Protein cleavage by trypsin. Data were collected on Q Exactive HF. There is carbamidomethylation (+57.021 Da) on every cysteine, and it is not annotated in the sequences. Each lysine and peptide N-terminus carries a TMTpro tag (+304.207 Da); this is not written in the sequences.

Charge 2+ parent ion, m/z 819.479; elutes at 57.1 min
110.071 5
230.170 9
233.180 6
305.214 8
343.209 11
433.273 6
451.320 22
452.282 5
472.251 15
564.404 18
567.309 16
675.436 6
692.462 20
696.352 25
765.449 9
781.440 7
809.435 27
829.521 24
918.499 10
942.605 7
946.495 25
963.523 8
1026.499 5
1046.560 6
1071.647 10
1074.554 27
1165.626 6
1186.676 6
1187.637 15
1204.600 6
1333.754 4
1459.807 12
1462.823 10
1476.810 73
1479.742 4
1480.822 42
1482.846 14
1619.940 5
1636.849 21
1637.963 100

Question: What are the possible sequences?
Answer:
1. FDELHQLK 0.99

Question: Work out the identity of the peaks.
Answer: 110.071 -> Imm-H, 305.214 -> tag ion, 451.320 -> y1, 452.282 -> b1, 564.404 -> y2, 567.309 -> b2, 675.436 -> y3-17, 692.462 -> y3, 696.352 -> b3, 781.440 -> a4, 809.435 -> b4, 829.521 -> y4, 918.499 -> a5, 942.605 -> y5, 946.495 -> b5, 1046.560 -> a6, 1071.647 -> y6, 1074.554 -> b6, 1186.676 -> y7, 1187.637 -> b7